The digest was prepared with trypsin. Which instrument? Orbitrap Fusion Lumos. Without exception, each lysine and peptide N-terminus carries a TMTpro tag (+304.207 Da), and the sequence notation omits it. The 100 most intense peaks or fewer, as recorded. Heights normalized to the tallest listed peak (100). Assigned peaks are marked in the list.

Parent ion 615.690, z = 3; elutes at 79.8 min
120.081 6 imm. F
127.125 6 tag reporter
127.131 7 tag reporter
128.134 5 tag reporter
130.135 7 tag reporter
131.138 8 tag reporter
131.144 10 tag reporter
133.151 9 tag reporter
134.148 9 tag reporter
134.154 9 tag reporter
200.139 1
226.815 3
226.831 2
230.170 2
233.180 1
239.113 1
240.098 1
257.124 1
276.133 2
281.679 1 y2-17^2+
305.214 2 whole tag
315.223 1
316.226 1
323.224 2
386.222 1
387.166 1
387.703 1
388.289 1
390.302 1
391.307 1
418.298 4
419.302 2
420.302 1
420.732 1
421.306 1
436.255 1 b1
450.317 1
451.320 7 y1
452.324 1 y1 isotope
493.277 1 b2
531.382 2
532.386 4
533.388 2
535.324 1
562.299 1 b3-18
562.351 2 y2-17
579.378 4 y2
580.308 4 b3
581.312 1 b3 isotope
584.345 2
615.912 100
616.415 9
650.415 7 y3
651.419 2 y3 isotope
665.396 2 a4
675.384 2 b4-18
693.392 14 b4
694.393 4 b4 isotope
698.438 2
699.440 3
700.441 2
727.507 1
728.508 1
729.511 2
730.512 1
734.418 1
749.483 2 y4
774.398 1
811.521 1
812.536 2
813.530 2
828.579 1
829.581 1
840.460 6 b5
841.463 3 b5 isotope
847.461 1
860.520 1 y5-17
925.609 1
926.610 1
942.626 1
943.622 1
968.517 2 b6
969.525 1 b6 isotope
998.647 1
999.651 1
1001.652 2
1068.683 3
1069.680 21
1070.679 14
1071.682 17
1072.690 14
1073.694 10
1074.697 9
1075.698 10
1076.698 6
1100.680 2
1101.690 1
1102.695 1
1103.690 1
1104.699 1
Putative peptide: MGSLFQQVAQK (99%)
Chemical formula: C70[13C]14H139N17[15N]4O22S | Matched intensity: 34% | Peptide ends: one end was not made by the enzyme | Residues whose order the peaks leave open: none